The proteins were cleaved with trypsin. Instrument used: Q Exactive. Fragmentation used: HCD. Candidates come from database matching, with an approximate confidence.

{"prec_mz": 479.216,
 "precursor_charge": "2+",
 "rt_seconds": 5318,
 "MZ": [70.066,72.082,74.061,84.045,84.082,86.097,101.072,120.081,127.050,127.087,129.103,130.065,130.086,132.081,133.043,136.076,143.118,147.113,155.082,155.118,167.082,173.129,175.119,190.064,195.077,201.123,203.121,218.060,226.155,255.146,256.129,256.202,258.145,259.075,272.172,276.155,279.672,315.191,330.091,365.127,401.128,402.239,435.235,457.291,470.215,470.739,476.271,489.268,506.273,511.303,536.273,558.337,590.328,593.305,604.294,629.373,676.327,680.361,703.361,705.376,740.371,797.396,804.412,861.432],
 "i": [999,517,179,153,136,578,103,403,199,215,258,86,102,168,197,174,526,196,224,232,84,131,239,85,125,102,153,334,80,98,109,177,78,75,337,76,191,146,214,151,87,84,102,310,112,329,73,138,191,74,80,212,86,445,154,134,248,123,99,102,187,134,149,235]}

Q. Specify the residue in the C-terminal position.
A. Arginine, symbol R.

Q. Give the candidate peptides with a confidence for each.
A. C[+57.0215]GFSAYPR
Match probability: 0.99
Alternatives: none found

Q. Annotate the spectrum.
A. [(70.066, "Imm-P"), (593.305, "y5"), (120.081, "Imm-F"), (272.172, "y2"), (218.060, "b2"), (175.119, "y1"), (133.043, "a1"), (506.273, "y4"), (740.371, "y6"), (136.076, "Imm-Y"), (365.127, "b3"), (797.396, "y7"), (470.215, "precursor-18^2+"), (435.235, "y3"), (255.146, "y2-17"), (190.064, "a2")]

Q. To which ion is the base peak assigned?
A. The ion observed at m/z 70.066 is Imm-P. It represents the immonium ion of proline.

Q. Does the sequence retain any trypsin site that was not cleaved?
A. None present.

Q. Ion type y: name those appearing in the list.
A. y1, y2, y3, y4, y5, y6 and y7.

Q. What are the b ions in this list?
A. b2 and b3.